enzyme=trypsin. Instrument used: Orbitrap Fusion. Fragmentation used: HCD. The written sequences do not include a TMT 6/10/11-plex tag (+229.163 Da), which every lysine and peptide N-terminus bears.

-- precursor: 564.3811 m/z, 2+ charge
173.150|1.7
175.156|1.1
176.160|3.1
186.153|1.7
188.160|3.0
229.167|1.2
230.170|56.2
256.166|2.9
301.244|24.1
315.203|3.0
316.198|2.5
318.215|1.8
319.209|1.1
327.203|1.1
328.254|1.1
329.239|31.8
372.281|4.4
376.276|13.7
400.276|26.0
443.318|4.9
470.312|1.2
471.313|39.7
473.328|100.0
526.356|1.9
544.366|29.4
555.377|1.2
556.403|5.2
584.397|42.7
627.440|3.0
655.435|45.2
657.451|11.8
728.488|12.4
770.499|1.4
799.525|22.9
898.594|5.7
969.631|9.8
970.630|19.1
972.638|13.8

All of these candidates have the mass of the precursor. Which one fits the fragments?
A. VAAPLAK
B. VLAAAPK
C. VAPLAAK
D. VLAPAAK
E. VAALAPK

E fits best.

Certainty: 99%
Assignments:
* 376.276 = y1
* 473.328 = y2
* 544.366 = y3
* 657.451 = y4
* 728.488 = y5
* 799.525 = y6
* 329.239 = b1
* 400.276 = b2
* 471.313 = b3
* 584.397 = b4
* 655.435 = b5
* 526.356 = y3-H2O
* 301.244 = a1
* 372.281 = a2
* 443.318 = a3
* 556.403 = a4
* 627.440 = a5
* 555.377 = prec-H2O^2
* 256.166 = int. AAL
* 327.203 = int. AALA
* 230.170 = whole tag